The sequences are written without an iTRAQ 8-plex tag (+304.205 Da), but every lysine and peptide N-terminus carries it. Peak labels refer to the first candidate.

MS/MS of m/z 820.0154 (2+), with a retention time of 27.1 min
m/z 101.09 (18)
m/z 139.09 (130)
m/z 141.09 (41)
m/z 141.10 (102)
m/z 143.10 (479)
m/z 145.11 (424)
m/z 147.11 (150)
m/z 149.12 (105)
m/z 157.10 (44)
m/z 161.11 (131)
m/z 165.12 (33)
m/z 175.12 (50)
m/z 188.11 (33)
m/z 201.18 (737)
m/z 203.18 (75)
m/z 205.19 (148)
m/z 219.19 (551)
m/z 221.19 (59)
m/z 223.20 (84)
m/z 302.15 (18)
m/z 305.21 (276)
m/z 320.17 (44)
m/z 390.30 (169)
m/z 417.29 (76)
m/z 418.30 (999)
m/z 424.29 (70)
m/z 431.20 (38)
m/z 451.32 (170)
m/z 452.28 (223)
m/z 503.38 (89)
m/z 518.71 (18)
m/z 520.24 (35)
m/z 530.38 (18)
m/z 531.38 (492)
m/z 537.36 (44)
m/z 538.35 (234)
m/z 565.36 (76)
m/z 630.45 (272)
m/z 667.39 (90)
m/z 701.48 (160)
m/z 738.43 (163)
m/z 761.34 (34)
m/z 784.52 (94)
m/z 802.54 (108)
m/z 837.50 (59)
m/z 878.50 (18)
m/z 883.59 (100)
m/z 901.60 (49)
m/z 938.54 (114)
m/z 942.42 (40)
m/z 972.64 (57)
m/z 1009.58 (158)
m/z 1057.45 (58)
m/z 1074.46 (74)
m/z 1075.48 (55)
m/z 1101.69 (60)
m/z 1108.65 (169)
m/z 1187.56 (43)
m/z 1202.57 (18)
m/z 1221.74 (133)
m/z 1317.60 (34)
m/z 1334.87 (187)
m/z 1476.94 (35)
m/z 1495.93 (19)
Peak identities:
451.32	y1
738.43	y4
938.54	y6
1108.65	y8
1221.74	y9
418.30	b1
531.38	b2
701.48	b4
901.60	b6
883.59	b6-H2O
390.30	a1
503.38	a2
305.21	whole tag
Best candidate: LLIGLSTADK
P(correct): 80%
Lower-ranked matches: LLIGLSATDK 15%
Two adjacent residues could be the other way round.

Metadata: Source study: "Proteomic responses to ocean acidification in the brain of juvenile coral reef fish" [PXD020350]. Species of origin: Acanthochromis polyacanthus. Conditions of this sample: material: whole brain; time: juvenile, 5 weeks old; extract: protein, tryptic peptides, SCX fractionated; mixed channels: control and elevated CO2 (short-term, long-term, inter-generational) for sensitive and tolerant parental phenotypes. Digest: trypsin. Instrument | Q Exactive HF.